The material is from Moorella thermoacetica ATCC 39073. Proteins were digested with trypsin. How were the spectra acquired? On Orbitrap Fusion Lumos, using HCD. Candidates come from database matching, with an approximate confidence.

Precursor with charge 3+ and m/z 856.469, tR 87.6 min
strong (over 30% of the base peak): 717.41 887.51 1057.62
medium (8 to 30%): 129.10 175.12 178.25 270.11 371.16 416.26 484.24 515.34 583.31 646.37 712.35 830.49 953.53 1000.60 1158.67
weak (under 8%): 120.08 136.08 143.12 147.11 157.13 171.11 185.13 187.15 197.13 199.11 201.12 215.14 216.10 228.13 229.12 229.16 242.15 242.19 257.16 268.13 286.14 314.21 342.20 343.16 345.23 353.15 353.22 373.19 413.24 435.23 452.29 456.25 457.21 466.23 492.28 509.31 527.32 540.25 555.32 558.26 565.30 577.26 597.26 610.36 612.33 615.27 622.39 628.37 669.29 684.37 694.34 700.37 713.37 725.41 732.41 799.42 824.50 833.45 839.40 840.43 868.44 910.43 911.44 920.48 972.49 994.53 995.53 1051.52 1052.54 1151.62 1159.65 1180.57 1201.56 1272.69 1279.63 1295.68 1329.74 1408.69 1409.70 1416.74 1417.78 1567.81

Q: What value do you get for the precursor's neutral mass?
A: In daltons, 2566.385, from (m/z − 1.00728) × 3.

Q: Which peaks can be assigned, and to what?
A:
175.12 y1 +R
345.23 y3 +AV
416.26 y4 +A
515.34 y5 +V
646.37 y6 +M
717.41 y7 +A
830.49 y8 +L
887.51 y9 +G
1000.60 y10 +I
1057.62 y11 +G
1158.67 y12 +T
1272.69 y13 +N
1329.74 y14 +G
1416.74 y15 +S
242.19 b2 +LK
612.33 b6
725.41 b7 +I
824.50 b8 +V
953.53 b9 +E
1151.62 b11 +PT
1295.68 b13 +SG
1409.70 b14 +N
1567.81 b16 +TG
257.16 y2-NH3
492.28 y10-NH3++
700.37 y15-NH3++
799.42 y17-NH3++
143.12 internal GI-CO
157.13 internal LA-CO
171.11 internal GI
185.13 internal LA
187.15 internal TI-CO
197.13 internal TI-H2O
199.11 internal PT
201.12 internal VE-CO
215.14 internal TI
216.10 internal NT
228.13 internal GIG
229.12 internal VE
242.15 internal GLA
270.11 internal PGD
286.14 internal PTS
314.21 internal TIV
342.20 internal IVE
343.16 internal PTSG
371.16 internal PGDT
373.19 internal GLAM
457.21 internal PTSGN
484.24 internal PGDTI
558.26 internal PTSGNT
583.31 internal PGDTIV

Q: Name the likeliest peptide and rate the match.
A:
1. LKPGDTIVEPTSGNTGIGLAMVAAVR (confidence 99%)

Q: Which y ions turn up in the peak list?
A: y1, y3, y4, y5, y6, y7, y8, y9, y10, y11, y12, y13, y14 and y15.

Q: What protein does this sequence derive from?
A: Cysteine synthase (Moth_1706, Q2RHT1), residues 60 to 85 (shared; other genes: 1).